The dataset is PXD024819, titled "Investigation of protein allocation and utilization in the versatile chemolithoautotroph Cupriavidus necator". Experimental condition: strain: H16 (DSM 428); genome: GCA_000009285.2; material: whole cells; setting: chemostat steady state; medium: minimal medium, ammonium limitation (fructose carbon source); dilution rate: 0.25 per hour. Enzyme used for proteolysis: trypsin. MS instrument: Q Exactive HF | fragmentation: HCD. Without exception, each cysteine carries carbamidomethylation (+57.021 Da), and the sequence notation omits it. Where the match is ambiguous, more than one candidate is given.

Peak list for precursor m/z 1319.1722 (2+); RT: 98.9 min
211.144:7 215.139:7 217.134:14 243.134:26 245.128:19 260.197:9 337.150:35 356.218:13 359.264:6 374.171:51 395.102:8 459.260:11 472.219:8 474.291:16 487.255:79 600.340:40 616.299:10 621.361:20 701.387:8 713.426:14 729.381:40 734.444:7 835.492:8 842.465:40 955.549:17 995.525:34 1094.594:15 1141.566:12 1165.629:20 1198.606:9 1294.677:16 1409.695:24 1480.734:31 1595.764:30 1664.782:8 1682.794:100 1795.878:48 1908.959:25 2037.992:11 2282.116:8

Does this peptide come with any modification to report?
Nope.

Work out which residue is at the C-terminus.
The residue is lysine (K).

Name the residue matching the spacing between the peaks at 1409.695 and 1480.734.
It works out to 71.039, which fits alanine (A) (residue mass 71.037).

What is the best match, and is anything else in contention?
1. LELPFELISDADEAVCTLFDVIK	0.99

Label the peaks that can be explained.
y(15) 1682.794, ELPF internal 487.255, PFE internal 374.171, y(16) 1795.878, b(7) 842.465, b(5) 600.340, b(6) 729.381, y(8) 995.525, y(13) 1480.734, y(14) 1595.764, b(2) 243.134, y(17) 1908.959, y(12) 1409.695, y(5) 621.361, y(10) 1165.629, PF internal 245.128, b(8) 955.549, y(11) 1294.677, y(4) 474.291, y(9) 1094.594, PF-CO internal 217.134, b(3) 356.218, y(20)^2+ 1141.566, y(18) 2037.992, y(2) 260.197, y(15)-H2O 1664.782, y(7) 835.492, a(6) 701.387, y(20) 2282.116, y(6) 734.444, a(2) 215.139, LP internal 211.144, y(3) 359.264

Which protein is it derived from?
thioredoxin-dependent peroxiredoxin (H16_A2269, Q0K9F5), residues 84 to 106.

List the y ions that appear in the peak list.
y2, y3, y4, y5, y6, y7, y8, y9, y10, y11, y12, y13, y14, y15, y16, y17, y18 and y20.

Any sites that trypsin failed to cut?
The peptide contains none.

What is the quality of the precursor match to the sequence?
Computed m/z 1319.1720, giving +0.1 ppm error.